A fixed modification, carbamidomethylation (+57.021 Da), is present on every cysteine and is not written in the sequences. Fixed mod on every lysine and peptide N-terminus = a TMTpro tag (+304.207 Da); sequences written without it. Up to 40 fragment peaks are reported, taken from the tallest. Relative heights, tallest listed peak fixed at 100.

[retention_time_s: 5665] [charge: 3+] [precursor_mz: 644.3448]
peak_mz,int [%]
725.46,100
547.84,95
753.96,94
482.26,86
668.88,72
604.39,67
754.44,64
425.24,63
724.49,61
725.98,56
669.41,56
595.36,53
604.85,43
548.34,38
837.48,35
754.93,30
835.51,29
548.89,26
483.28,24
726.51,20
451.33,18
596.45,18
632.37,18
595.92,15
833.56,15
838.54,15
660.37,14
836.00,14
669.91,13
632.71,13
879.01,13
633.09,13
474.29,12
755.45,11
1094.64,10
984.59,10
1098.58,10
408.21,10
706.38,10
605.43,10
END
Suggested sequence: QGETLNFLEIGYSR
Probability correct: 99%
PTMs: only the fixed ones
Share of listed intensity explained: 64%
Bonds covered: 9 of 13
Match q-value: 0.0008
Fragment assignments:
- 425.24: y3 +YSR
- 482.26: y4 +G
- 595.36: y5 +I
- 724.49: y6 +E
- 837.48: y7 +L
- 984.59: y8 +F
- 1098.58: y9 +N
- 833.56: b5
- 474.29: b6++ +N
- 1094.64: b7 +F
- 547.84: b7++
- 604.39: b8++ +L
- 668.88: b9++ +E
- 725.46: b10++ +I
- 753.96: b11++ +G
- 835.51: b12++ +Y
- 879.01: b13++ +S
- 408.21: y3-NH3
- 706.38: y6-H2O
- 483.28: y4 13C
- 838.54: y7 13C

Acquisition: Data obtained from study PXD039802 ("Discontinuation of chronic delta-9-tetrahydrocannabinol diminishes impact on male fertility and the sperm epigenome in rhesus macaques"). Sample from Macaca mulatta. Sample conditions: run type: fraction series; material: seminal fluid; mixed conditions: pre-THC, moderate THC, heavy THC and post-discontinuation samples plus pooled reference. Proteolysis was carried out with trypsin. Acquisition instrument: Orbitrap Fusion. Expect fragment mass errors of up to 0.5 m/z.